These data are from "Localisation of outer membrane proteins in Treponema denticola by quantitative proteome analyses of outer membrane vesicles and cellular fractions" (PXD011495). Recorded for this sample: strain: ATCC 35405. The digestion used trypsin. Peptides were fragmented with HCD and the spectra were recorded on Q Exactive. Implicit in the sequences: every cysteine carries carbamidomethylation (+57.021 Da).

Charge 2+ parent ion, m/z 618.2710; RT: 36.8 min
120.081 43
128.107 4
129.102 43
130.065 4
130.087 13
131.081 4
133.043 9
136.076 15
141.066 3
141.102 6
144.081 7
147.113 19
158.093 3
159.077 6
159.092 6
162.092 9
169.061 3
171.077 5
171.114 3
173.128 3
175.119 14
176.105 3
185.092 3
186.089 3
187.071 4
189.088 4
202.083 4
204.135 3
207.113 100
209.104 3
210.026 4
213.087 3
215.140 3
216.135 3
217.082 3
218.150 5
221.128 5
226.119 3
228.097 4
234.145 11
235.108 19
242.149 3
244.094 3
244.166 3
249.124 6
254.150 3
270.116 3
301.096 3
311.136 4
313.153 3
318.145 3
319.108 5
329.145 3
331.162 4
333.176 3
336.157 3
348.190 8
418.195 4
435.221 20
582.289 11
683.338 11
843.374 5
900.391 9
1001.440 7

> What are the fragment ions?
120.081 immonium F | 129.102 y1-18 | 130.087 y1-17 | 131.081 internal TG-28 | 133.043 immonium C(cam) | 141.066 internal TG-18 | 147.113 y1 | 159.077 internal TG | 202.083 internal SN | 207.113 a2 | 216.135 y2-18 | 221.128 internal FT-28 | 234.145 y2 | 235.108 b2 | 249.124 internal FT | 301.096 internal TGC-18 | 318.145 b3-18 | 319.108 internal TGC | 331.162 y3-17 | 336.157 b3 | 348.190 y3 | 418.195 y4-17 | 435.221 y4 | 582.289 y5 | 683.338 y6 | 843.374 y7 | 900.391 y8 | 1001.440 y9

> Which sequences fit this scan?
#1 SFTGCTFSNSK (confidence 0.99)

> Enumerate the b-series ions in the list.
b2 and b3.

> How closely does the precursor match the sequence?
Theoretical m/z = 618.2717, thus error = -1.1 ppm.